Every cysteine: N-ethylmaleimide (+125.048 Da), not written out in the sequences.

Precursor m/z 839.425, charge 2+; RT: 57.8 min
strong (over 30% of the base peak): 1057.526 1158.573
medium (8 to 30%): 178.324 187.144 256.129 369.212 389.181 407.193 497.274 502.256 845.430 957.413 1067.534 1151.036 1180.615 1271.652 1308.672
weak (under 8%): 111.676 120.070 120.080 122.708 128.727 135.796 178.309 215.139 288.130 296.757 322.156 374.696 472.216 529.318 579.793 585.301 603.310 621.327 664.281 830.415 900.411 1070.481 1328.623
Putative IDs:
#1 GTFTITPDTTNPSLGR 0.90
Theoretical neutral mass: 1676.8370 Da
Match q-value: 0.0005
Neutral mass: 1676.835 Da
Peptide ends: one end was not made by the enzyme
Stretches of unproven order: G1-T4, P7-N11, P12-R16
Ions assigned: 120.080 -> imm. F, 187.144 -> internal TI-CO, 215.139 -> internal TI, 288.130 -> b(3)-H2O, 389.181 -> b(4)-H2O, 407.193 -> b(4), 529.318 -> y(5), 579.793 -> y(11)++, 603.310 -> b(6)-H2O, 621.327 -> b(6), 830.415 -> precursor-H2O++, 1057.526 -> y(10), 1158.573 -> y(11), 1271.652 -> y(12)

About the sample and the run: The study covers Yarrowia lipolytica and Rhodotorula toruloides. Sample details: strain: IFO0880; material: cells; method: label-free data-dependent acquisition, Orbitrap Fusion Lumos. The sample was digested using trypsin. The experiment used HCD for fragmentation.